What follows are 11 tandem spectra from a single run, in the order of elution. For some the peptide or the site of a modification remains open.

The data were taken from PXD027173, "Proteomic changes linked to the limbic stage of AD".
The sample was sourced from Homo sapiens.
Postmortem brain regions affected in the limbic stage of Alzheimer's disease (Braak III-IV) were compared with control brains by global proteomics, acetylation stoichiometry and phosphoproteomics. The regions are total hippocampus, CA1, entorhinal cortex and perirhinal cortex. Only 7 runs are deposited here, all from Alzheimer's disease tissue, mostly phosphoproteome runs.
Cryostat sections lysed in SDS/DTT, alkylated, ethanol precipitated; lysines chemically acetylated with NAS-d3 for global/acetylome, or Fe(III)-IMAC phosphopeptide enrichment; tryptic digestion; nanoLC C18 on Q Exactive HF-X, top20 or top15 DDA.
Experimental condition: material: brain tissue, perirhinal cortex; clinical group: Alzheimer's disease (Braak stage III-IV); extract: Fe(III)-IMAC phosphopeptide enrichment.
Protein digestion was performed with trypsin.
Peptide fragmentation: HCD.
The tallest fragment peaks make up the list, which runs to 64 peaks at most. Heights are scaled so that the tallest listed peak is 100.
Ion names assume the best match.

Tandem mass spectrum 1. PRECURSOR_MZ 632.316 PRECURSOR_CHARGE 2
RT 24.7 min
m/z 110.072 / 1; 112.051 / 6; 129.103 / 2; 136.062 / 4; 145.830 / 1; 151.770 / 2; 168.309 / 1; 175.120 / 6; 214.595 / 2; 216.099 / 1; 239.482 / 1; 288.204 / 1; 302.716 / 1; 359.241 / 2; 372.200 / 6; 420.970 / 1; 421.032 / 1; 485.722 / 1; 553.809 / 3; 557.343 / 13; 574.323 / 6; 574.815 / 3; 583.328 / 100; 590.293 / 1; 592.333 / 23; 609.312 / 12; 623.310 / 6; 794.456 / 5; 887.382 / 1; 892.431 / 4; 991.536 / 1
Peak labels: 175.120 [y1 +R]; 288.204 [y2 +I]; 359.241 [y3 +A]; 557.343 [y5 +PT]; 892.431 [y8 +PAS(ph)]; 216.099 [b2 +SQ]; 372.200 [b3 +R]; 794.456 [y8-H3PO4]; 609.312 [b6-H3PO4]; 887.382 [b8-H2O]; 991.536 [b10-H3PO4]; 583.328 [prec-H3PO4++]; 623.310 [prec-H2O++]
Likeliest peptide: SQRPAS(ph)PTAIR [0.99]
Explained intensity: 72% | Source protein: Plakophilin-4 (PKP4, Q99569) | Order not shown by the fragments: S1-Q2, P4-S6, P7-T8

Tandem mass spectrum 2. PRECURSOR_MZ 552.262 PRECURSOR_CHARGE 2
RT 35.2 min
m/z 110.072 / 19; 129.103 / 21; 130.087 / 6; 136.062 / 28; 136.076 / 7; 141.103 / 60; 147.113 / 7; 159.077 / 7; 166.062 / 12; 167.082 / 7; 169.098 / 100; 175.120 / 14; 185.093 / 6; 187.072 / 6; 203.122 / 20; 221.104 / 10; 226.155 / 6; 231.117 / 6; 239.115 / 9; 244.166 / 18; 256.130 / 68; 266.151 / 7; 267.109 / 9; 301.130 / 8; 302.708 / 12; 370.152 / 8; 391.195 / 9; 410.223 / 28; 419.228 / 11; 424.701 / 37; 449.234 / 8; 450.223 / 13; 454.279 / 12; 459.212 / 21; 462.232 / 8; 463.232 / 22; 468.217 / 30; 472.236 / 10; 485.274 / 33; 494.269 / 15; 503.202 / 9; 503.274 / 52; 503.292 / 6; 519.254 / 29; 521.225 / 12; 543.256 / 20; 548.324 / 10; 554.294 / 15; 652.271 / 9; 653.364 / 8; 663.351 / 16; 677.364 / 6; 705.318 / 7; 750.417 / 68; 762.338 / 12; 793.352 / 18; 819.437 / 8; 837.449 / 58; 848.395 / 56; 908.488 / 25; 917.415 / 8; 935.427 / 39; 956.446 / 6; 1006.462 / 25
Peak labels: 147.113 [y1 +K]; 244.166 [y2 +P]; 485.274 [y5 +PSG]; 652.271 [y6 +S(ph)]; 848.395 [y8 +PV]; 424.701 [y8++]; 935.427 [y9 +S]; 468.217 [y9++]; 1006.462 [y10 +A]; 169.098 [b2 +PA]; 256.130 [b3 +S]; 129.103 [y1-H2O]; 130.087 [y1-NH3]; 226.155 [y2-H2O]; 554.294 [y6-H3PO4]; 653.364 [y7-H3PO4]; 750.417 [y8-H3PO4]; 837.449 [y9-H3PO4]; 917.415 [y9-H2O]; 419.228 [y9-H3PO4++]; 459.212 [y9-H2O++]; 908.488 [y10-H3PO4]; 141.103 [a2]; 503.274 [prec-H3PO4++]; 543.256 [prec-H2O++]; 159.077 [AS internal]; 167.082 [SP-H2O internal]; 185.093 [SP internal]
Likeliest peptide: PASPVS(ph)PSGPK [0.99]
Explained intensity: 65% | Source protein: SH2 domain-containing protein 3C (SH2D3C, Q8N5H7) | Order not shown by the fragments: P4-V5, P7-G9

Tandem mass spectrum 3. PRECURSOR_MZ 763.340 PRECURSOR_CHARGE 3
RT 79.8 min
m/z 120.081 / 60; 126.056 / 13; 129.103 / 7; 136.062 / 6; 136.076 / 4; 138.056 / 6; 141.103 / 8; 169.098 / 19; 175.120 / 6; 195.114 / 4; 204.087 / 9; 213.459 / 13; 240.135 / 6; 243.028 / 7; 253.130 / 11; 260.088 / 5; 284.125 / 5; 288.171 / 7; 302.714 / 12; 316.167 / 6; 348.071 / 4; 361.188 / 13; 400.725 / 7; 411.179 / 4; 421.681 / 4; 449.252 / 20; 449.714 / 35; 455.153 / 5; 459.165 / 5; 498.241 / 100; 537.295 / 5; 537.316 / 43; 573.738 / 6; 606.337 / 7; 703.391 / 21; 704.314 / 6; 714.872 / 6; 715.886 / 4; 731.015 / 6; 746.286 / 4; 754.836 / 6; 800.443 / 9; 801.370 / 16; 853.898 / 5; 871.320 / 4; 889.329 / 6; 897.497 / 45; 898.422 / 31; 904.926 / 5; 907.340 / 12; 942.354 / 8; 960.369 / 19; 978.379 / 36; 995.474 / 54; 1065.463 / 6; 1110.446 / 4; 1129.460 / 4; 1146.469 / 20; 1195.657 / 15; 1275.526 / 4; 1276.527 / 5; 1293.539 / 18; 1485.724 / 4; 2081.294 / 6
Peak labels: 175.120 [y1 +R]; 537.316 [y5]; 704.314 [y6 +S(ph)]; 801.370 [y7 +P]; 898.422 [y8 +P]; 449.714 [y8++]; 995.474 [y9 +P]; 498.241 [y9++]; 260.088 [b3 +SGD]; 907.340 [b12]; 978.379 [b13 +A]; 1146.469 [b15 +PA]; 1293.539 [b16 +F]; 606.337 [y6-H3PO4]; 703.391 [y7-H3PO4]; 800.443 [y8-H3PO4]; 400.725 [y8-H3PO4++]; 897.497 [y9-H3PO4]; 449.252 [y9-H3PO4++]; 889.329 [b12-H2O]; 960.369 [b13-H2O]; 1275.526 [b16-H2O]; 141.103 [AP-CO internal]; 169.098 [AP internal]; 195.114 [PP internal]; 240.135 [AAP internal]; 316.167 [PAF internal]; 459.165 [PPPS(ph) internal]; 120.081 [imm F]; 1276.527 [b16-H2O isotope]
Likeliest peptide: SGDSSGSGSGGAAPAFPPPS(ph)PPAPR [0.90]
Explained intensity: 73% | Source protein: Voltage-dependent calcium channel beta subunit-associated regulatory protein (CBARP, Q8N350) | Order not shown by the fragments: S1-D3, S4-A12, P14-A15, P21-P24

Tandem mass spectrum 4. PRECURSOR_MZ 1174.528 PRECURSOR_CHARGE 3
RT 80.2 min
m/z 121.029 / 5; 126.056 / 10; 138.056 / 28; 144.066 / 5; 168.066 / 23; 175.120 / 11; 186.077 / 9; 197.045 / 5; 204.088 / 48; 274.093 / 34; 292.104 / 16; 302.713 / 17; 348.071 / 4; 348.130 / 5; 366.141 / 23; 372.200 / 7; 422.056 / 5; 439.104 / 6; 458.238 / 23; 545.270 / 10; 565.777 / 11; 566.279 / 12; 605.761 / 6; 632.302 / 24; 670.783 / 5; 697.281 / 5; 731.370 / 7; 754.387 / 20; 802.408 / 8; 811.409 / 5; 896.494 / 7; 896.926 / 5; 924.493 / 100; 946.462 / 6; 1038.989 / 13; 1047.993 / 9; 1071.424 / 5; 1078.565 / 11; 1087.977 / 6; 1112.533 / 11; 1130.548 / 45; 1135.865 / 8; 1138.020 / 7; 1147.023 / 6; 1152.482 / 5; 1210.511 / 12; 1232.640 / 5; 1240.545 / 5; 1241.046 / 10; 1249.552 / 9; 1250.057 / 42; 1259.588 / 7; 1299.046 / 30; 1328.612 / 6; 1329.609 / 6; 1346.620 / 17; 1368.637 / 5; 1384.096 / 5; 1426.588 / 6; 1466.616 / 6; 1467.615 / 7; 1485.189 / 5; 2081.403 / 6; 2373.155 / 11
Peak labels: 175.120 [y1 +R]; 458.238 [y4 +PGE]; 545.270 [y5 +S]; 632.302 [y6 +S]; 731.370 [y7 +V]; 802.408 [y8 +A]; 946.462 [y10 +GS]; 1130.548 [y12 +PS]; 565.777 [y12++]; 1259.588 [y13 +E]; 1346.620 [y14 +S]; 372.200 [b4]; 754.387 [b8]; 811.409 [b9 +G]; 924.493 [b10 +L]; 1078.565 [b12 +PG]; 1232.640 [b14 +PG]; 896.926 [b20++]; 1112.533 [y12-H2O]; 1328.612 [y14-H2O]; 1249.552 [y27-H3PO4++]; 896.494 [a10]; 566.279 [y12++ isotope]; 1250.057 [y27-H3PO4++ isotope]; 1329.609 [y14-H2O isotope]
Likeliest peptide: SAGRPDAVGLPGPGGSEDTAS(ph)DVSEPSGSAVSSPGER selected as M+2 [0.50]; SAGRPDAVGLPGPGGSEDTASDVS(ph)EPSGSAVSSPGER selected as M+2 [0.15]; SAGRPDAVGLPGPGGS(ph)EDTASDVSEPSGSAVSSPGER selected as M+2 [0.10]; SAGRPDAVGLPGPGGSEDT(ph)ASDVSEPSGSAVSSPGER selected as M+2 [0.10]
The peaks do not settle the modification site.
Source protein: Isoform LCRMP-1 of Dihydropyrimidinase-related protein 1 (CRMP1, Q14194-2)

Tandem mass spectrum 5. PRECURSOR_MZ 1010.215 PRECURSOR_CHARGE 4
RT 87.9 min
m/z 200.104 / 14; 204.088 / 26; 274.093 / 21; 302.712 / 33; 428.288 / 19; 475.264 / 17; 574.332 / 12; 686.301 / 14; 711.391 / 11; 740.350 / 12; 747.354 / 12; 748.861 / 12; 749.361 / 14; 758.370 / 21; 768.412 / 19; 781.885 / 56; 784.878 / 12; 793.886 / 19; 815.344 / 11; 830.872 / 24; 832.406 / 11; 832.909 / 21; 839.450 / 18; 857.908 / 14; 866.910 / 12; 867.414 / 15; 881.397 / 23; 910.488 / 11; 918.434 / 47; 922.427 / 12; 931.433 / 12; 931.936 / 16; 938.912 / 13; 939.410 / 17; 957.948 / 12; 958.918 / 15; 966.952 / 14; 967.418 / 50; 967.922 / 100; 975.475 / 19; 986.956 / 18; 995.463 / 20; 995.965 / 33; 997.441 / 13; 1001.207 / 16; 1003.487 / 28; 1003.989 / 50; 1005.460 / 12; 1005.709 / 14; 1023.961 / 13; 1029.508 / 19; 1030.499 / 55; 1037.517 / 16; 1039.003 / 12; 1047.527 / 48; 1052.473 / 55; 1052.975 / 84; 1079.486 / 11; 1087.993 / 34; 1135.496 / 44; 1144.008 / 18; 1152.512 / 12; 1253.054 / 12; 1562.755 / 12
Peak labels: 475.264 [y4]; 574.332 [y5 +V]; 711.391 [y6 +H]; 768.412 [y7 +G]; 839.450 [y8 +A]; 910.488 [y9 +A]; 830.872 [y15++]; 881.397 [y16++ +T]; 938.912 [y17++ +D]; 967.418 [y18++ +G]; 1023.961 [y19++ +I]; 1052.473 [y20++ +G]; 1087.993 [y21++ +A]; 1152.512 [y22++ +E]; 200.104 [b2 +QA]; 1047.527 [b10]; 866.910 [b17++]; 931.433 [b18++ +E]; 966.952 [b19++ +A]; 995.463 [b20++ +G]; 1562.755 [y15-H3PO4]; 781.885 [y15-H3PO4++]; 832.406 [y16-H3PO4++]; 918.434 [y18-H3PO4++]; 1003.487 [y20-H3PO4++]; 1039.003 [y21-H3PO4++]; 1079.486 [y21-NH3++]; 1144.008 [y22-NH3++]; 1029.508 [b10-H2O]; 1030.499 [b10-NH3]; 857.908 [b17-H2O++]; 922.427 [b18-H2O++]; 957.948 [b19-H2O++]; 986.956 [b20-NH3++]; 1005.460 [prec-NH3++++]; 832.909 [y16-H3PO4++ isotope]; 867.414 [b17++ isotope]; 931.936 [b18++ isotope]; 939.410 [y17++ isotope]; 967.922 [y18++ isotope]; 995.965 [b20++ isotope]; 1003.989 [y20-H3PO4++ isotope]; 1005.709 [prec-NH3++++ isotope]; 1052.975 [y20++ isotope]
Likeliest peptide: QAAAQPHTEIPEGTTAEEAGIGDTPS(ph)LEDEAAGHVTQAR selected as M+2 [0.90]
Explained intensity: 76% | Source protein: Isoform Tau-C of Microtubule-associated protein tau (MAPT, P10636-5) | Order not shown by the fragments: Q1-A2, A3-I10, P11-E17, P25-E30, T36-R39

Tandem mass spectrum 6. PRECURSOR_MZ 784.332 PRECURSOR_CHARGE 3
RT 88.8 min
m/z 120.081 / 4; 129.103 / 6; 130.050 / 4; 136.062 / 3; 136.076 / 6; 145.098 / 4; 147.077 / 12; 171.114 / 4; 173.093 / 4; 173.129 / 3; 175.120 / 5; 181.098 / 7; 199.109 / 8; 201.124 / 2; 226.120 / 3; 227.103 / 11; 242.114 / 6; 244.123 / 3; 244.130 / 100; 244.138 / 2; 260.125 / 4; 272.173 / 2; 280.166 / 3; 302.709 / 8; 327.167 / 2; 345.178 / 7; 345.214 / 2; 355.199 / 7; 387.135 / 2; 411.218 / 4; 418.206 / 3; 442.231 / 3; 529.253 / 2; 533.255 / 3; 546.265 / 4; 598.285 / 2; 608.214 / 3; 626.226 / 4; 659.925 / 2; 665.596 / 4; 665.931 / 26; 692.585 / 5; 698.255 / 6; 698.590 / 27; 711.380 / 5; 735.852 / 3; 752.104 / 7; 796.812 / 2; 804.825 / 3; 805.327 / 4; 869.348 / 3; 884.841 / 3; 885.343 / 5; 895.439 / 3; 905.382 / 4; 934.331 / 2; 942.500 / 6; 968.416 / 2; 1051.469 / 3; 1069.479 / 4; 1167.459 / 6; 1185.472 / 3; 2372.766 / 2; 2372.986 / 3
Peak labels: 147.077 [y1 +Q]; 244.130 [y2 +P]; 345.178 [y3 +T]; 869.348 [y8]; 968.416 [y9 +V]; 173.093 [b2 +TA]; 260.125 [b3 +S]; 1185.472 [b12]; 130.050 [y1-NH3]; 226.120 [y2-H2O]; 227.103 [y2-NH3]; 327.167 [y3-H2O]; 242.114 [b3-H2O]; 355.199 [b4-H2O]; 442.231 [b5-H2O]; 1167.459 [b12-H2O]; 145.098 [a2]; 171.114 [TP-CO internal]; 173.129 [SI-CO internal]; 181.098 [TP-H2O internal]; 199.109 [TP internal]; 201.124 [SI internal]; 136.076 [imm Y]
Likeliest peptide: TASISSS(ph)PSEGTPTVGSYGC(cam)TPQ [0.45]; TASISSSPSEGT(ph)PTVGSYGC(cam)TPQ [0.15]; TASISSSPS(ph)EGTPTVGSYGC(cam)TPQ [0.15]; TASISS(ph)SPSEGTPTVGSYGC(cam)TPQ [0.10]; something else [0.15]
The peaks do not settle the modification site.
Source protein: La-related protein 1 (LARP1, Q6PKG0)

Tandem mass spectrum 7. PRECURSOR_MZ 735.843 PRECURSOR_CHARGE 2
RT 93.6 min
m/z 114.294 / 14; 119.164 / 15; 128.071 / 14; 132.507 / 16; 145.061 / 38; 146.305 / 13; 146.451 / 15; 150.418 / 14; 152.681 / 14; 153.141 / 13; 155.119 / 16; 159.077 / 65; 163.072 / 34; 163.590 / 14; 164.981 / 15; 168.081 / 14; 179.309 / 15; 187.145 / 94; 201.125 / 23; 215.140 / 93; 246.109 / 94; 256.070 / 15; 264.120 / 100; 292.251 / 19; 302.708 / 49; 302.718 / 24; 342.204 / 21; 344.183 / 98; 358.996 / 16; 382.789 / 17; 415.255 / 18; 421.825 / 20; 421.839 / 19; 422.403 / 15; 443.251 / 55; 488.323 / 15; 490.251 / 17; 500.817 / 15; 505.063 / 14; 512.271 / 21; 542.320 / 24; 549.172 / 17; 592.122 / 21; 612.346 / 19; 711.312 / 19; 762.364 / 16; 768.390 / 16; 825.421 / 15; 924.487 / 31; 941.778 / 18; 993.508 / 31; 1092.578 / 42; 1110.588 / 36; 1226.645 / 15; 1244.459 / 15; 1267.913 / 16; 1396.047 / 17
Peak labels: 163.072 [y2 +GS]; 264.120 [y3 +T]; 762.364 [y8]; 215.140 [b2 +TL]; 344.183 [b3 +E]; 443.251 [b4 +V]; 542.320 [b5 +V]; 145.061 [y2-H2O]; 246.109 [y3-H2O]; 187.145 [a2]; 415.255 [a4]; 159.077 [TG internal]; 201.125 [VT internal]; 342.204 [LEV internal]
Likeliest peptide: TLEVVS(ph)PSQSVTGS [0.95]
Explained intensity: 49% | Source protein: Microtubule-associated protein 1B (MAP1B, P46821) | Order not shown by the fragments: T1-L2, P7-V11, G13-S14

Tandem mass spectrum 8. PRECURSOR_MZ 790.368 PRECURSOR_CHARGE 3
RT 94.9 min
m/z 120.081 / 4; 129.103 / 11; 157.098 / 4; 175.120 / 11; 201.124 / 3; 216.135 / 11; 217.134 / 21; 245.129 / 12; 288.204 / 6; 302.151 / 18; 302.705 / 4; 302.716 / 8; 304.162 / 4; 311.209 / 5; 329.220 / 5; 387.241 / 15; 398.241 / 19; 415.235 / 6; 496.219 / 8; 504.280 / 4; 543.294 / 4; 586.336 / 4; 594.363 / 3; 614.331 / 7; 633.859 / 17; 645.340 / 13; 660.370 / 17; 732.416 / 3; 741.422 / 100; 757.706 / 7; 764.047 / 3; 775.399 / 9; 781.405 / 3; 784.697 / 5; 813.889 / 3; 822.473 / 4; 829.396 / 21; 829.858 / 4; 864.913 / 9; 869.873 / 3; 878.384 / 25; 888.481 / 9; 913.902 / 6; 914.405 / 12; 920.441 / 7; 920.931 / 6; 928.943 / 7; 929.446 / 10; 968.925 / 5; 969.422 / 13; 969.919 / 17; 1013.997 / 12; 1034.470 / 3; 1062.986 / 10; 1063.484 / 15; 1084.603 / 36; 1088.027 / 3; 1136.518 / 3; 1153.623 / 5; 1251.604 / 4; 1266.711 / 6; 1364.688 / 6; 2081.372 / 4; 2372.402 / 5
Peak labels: 175.120 [y1 +R]; 304.162 [y2 +E]; 645.340 [y5 +PML]; 829.858 [y14++]; 878.384 [y15++ +P]; 913.902 [y16++ +A]; 1034.470 [y18++ +IQ]; 1062.986 [y19++ +G]; 1136.518 [y20++ +F]; 245.129 [b2 +PF]; 302.151 [b3 +G]; 415.235 [b4 +I]; 543.294 [b5 +Q]; 614.331 [b6 +A]; 829.396 [y15-H3PO4++]; 869.873 [y15-NH3++]; 864.913 [y16-H3PO4++]; 928.943 [y17-H3PO4++]; 968.925 [y17-H2O++]; 969.422 [y17-NH3++]; 1013.997 [y19-H3PO4++]; 813.889 [b16-H3PO4++]; 217.134 [a2]; 387.241 [a4]; 586.336 [a6]; 757.706 [prec-H3PO4+++]; 784.697 [prec-NH3+++]; 120.081 [imm F]; 914.405 [y16++ isotope]; 929.446 [y17-H3PO4++ isotope]; 969.919 [y17-NH3++ isotope]; 1063.484 [y19++ isotope]
Likeliest peptide: PFGIQAPGGTSQMERS(ph)PMLER [0.60]; PFGIQAPGGTS(ph)QMERSPMLER [0.25]; PFGIQAPGGT(ph)SQMERSPMLER [0.15]
The peaks do not settle the modification site.
Source protein: Synaptopodin (SYNPO, Q8N3V7)

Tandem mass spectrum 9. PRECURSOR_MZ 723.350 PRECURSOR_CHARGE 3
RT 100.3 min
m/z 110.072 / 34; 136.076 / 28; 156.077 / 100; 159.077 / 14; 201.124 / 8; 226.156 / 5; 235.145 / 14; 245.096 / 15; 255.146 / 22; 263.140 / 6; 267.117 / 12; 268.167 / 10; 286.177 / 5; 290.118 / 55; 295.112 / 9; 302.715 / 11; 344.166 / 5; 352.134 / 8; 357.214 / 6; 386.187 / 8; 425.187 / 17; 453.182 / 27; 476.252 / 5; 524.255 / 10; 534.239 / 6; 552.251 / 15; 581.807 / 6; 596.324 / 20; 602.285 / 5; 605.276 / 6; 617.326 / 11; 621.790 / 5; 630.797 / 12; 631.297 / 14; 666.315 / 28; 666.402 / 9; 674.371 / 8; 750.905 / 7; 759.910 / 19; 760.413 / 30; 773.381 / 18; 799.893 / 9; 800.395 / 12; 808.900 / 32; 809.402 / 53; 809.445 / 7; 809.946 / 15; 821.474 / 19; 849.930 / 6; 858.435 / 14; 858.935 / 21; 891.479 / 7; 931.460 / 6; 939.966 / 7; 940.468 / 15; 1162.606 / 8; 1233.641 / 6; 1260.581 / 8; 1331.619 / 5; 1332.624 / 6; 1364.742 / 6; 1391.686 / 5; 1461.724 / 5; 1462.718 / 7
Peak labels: 156.077 [y1 +H]; 255.146 [y2 +V]; 386.187 [y3 +M]; 596.324 [y5 +PL]; 821.474 [y7 +PK]; 602.285 [y10++ +SQS(ph)]; 1260.581 [y11 +G]; 630.797 [y11++]; 1331.619 [y12 +A]; 666.315 [y12++]; 773.381 [y14++ +TL]; 808.900 [y15++ +A]; 858.435 [y16++ +V]; 939.966 [y17++ +Y]; 159.077 [b2 +TG]; 290.118 [b3 +M]; 453.182 [b4 +Y]; 552.251 [b5 +V]; 1162.606 [y11-H3PO4]; 581.807 [y11-H3PO4++]; 621.790 [y11-H2O++]; 1233.641 [y12-H3PO4]; 617.326 [y12-H3PO4++]; 759.910 [y15-H3PO4++]; 799.893 [y15-H2O++]; 809.445 [y16-H3PO4++]; 931.460 [y17-NH3++]; 534.239 [b5-H2O]; 605.276 [b6-H2O]; 425.187 [a4]; 524.255 [a5]; 226.156 [PK internal]; 235.145 [YV-CO internal]; 263.140 [YV internal]; 267.117 [MY-CO internal]; 268.167 [ATL-H2O internal]; 286.177 [ATL internal]; 295.112 [MY internal]; 352.134 [GMY internal]; 357.214 [ATLA internal]; 666.402 [PKPLMV internal]; 110.072 [imm H]; 136.076 [imm Y]; 631.297 [y11++ isotope]; 760.413 [y15-H3PO4++ isotope]; 800.395 [y15-H2O++ isotope]; 809.402 [y15++ isotope]; 858.935 [y16++ isotope]; 940.468 [y17++ isotope]; 1332.624 [y12 isotope]
Likeliest peptide: TGMYVATLAGSQS(ph)PKPLMVH [0.85]; TGMYVATLAGS(ph)QSPKPLMVH [0.10]
The peaks do not settle the modification site.
Explained intensity: 88% | Source protein: Sodium-dependent proline transporter (SLC6A7, Q99884) | Order not shown by the fragments: T1-G2, T7-L8, S11-S13, P14-K15, P16-L17

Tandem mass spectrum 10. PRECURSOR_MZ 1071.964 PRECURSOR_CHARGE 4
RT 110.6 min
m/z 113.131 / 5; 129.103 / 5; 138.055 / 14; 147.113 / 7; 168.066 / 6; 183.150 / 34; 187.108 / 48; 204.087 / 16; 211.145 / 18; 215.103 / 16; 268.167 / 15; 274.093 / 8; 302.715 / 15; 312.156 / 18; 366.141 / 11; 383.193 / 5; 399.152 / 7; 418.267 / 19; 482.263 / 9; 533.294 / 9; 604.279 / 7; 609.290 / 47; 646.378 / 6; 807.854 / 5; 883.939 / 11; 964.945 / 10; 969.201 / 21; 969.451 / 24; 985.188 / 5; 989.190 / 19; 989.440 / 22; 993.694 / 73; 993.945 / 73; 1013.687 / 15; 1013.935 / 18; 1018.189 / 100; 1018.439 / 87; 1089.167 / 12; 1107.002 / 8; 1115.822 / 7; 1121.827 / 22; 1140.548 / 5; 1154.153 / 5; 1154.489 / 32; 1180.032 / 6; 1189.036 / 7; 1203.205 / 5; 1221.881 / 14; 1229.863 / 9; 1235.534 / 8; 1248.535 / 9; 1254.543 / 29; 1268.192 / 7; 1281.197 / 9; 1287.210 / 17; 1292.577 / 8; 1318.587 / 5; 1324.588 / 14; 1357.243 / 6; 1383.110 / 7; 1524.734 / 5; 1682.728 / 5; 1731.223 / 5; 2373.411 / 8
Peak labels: 147.113 [y1 +K]; 418.267 [y4 +GTI]; 533.294 [y5 +D]; 646.378 [y6 +L]; 1524.734 [y14]; 883.939 [y16++ +NK]; 1107.002 [y20++]; 1154.153 [y30+++]; 215.103 [b2 +DV]; 312.156 [b3 +P]; 482.263 [b5 +LG]; 129.103 [y1-H2O]; 1180.032 [y21-NH3++]; 187.108 [a2]; 1154.489 [y30+++ isotope]
Likeliest peptide: DVPLGPEDPKEEDGS(ph)FDYSDEDNKPLQGSQTS(ph)LDGTIK selected as M+2 [0.30]; DVPLGPEDPKEEDGS(ph)FDYSDEDNKPLQGSQT(ph)SLDGTIK selected as M+2 [0.20]; DVPLGPEDPKEEDGS(ph)FDYSDEDNKPLQGS(ph)QTSLDGTIK selected as M+2 [0.15]; something else [0.35]
The peaks do not settle the modification site.

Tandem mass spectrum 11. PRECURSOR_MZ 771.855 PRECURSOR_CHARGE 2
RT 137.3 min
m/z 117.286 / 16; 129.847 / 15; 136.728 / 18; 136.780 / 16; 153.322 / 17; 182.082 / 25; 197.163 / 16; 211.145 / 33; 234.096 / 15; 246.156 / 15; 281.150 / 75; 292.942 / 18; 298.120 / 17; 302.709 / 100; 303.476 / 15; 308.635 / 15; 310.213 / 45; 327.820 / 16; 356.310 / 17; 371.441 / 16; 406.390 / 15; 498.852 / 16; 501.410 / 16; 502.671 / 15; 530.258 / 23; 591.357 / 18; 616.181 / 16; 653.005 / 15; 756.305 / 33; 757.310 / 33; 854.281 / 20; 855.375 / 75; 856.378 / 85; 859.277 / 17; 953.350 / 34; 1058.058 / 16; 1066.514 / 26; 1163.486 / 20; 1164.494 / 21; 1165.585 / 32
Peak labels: 182.082 [y1 +Y]; 281.150 [y2 +V]; 854.281 [b7]; 953.350 [b8 +V]; 1163.486 [b10 +PL]; 756.305 [b7-H3PO4]; 855.375 [b8-H3PO4]; 310.213 [VPL internal]; 1164.494 [b10 isotope]
Likeliest peptide: VAS(ph)EEEEVPLVVY [0.85]; something else [0.15]
Explained intensity: 33% | Source protein: Synaptopodin (SYNPO, Q8N3V7) | Order not shown by the fragments: V1-E7, P9-L10